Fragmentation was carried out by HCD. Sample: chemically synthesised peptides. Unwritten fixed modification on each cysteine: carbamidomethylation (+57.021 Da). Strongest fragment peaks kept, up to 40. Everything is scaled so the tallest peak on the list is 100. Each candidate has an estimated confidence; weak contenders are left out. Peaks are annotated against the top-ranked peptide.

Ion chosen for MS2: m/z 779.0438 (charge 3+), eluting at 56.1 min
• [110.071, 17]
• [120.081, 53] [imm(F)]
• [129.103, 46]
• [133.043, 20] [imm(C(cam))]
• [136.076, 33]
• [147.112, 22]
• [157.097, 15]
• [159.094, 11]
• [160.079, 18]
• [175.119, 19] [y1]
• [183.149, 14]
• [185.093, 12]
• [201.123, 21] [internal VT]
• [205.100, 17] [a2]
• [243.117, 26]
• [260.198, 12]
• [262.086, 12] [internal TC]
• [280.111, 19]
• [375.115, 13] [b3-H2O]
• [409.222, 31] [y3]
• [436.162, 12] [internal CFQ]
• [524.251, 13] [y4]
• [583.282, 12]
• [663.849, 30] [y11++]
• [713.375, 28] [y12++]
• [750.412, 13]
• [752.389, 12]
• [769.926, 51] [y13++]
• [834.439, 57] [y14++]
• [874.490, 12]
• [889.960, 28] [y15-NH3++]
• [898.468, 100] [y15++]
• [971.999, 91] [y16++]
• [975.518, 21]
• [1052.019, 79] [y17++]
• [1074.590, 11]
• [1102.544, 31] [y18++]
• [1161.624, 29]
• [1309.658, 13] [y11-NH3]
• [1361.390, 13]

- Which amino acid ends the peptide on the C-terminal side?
  Arginine, i.e. R.

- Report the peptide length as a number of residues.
  19 residues long.

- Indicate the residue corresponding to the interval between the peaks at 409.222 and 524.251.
  They sit 115.029 apart, and that matches aspartate (D) (residue mass 115.027).

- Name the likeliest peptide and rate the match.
  * MTCFQELVTFRDVAIDFSR, 99%

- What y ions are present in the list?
  y1, y3, y4, y11, y12, y13, y14, y15, y16, y17 and y18.